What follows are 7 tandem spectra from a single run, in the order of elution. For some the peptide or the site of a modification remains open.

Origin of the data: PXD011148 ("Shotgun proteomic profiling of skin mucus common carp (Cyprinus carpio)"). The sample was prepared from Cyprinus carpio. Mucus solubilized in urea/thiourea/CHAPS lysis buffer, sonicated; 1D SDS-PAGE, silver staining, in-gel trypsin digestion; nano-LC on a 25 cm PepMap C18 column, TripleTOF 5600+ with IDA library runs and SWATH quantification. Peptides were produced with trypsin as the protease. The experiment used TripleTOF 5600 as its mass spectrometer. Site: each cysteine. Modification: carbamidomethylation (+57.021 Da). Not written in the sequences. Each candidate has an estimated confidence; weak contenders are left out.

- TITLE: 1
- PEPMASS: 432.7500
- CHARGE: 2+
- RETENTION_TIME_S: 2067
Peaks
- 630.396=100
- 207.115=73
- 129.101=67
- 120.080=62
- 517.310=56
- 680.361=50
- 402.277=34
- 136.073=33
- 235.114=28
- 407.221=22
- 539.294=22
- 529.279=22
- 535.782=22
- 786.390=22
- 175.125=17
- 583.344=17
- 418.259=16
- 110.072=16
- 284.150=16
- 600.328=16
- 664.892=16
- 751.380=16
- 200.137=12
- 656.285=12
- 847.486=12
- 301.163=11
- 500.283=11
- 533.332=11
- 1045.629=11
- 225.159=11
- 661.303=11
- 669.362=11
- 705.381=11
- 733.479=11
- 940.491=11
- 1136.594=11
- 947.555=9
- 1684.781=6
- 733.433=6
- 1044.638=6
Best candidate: unknown

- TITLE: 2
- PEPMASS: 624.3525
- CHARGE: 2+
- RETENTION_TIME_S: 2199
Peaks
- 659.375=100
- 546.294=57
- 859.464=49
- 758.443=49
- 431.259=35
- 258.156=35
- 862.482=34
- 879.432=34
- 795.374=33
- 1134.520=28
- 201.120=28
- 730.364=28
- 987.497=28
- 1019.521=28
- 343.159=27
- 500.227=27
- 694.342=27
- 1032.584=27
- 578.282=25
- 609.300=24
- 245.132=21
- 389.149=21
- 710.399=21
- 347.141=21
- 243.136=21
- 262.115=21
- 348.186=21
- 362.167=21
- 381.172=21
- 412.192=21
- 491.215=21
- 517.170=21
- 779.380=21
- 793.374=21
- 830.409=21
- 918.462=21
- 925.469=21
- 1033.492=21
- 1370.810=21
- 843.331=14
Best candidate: no confident match

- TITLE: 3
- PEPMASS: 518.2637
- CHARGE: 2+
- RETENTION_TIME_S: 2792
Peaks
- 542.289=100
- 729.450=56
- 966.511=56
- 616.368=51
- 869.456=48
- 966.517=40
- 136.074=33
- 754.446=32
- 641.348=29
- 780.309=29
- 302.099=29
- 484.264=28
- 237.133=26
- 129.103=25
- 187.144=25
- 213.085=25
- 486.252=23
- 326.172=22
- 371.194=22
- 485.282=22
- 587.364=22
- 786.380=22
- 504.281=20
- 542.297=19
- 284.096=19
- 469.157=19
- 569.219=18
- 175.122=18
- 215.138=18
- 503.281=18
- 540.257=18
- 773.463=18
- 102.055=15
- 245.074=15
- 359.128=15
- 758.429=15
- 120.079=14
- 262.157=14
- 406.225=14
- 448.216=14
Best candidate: unknown

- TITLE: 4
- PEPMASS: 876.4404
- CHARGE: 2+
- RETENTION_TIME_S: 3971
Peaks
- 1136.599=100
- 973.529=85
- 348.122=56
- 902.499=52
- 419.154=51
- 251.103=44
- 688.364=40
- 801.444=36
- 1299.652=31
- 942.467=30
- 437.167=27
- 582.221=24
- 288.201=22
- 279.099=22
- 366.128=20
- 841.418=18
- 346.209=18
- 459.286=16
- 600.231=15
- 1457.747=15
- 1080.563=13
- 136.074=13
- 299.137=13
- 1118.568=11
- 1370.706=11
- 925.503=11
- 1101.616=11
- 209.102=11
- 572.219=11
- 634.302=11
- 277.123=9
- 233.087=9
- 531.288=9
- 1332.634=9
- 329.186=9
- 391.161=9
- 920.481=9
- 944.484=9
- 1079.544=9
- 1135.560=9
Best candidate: DYSHPLHTAANVTPTK (0.40)
Peak identities: 136.074 immonium Y; 251.103 a2; 279.099 b2; 348.122 b3-H2O; 366.128 b3; 582.221 b5-H2O; 600.231 b5; 801.444 y8; 902.499 y9

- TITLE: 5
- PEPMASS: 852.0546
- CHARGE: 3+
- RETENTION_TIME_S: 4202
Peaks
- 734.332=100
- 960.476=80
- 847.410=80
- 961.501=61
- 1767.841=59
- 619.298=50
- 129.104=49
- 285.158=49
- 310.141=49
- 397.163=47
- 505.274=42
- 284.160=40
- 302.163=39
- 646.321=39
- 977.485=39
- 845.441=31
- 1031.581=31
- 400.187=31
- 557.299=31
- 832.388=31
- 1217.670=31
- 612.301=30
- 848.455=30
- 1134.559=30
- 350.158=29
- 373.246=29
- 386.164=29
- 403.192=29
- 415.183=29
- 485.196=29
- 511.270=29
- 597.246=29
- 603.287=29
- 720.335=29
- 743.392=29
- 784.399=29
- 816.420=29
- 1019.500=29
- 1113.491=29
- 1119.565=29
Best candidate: no confident match

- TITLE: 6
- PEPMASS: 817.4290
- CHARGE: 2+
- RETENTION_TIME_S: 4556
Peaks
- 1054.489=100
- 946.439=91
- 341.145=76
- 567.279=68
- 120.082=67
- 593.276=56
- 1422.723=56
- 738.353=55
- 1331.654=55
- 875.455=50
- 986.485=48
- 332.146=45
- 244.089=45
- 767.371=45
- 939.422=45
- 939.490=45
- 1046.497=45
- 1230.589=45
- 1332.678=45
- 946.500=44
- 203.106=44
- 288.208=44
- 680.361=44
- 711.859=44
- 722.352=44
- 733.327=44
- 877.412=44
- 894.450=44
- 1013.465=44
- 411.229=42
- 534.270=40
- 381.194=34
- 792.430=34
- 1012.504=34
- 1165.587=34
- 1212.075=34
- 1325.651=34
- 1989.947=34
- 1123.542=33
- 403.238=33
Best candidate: not identified

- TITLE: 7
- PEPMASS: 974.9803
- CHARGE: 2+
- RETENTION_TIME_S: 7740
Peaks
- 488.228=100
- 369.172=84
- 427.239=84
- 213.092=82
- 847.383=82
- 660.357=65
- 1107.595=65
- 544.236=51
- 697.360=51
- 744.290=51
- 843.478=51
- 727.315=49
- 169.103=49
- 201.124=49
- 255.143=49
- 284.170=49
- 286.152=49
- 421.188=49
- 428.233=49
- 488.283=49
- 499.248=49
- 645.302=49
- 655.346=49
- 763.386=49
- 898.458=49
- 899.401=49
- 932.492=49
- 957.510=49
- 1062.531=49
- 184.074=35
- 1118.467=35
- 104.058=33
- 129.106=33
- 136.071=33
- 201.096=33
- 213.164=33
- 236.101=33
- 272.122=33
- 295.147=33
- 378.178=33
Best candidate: no confident match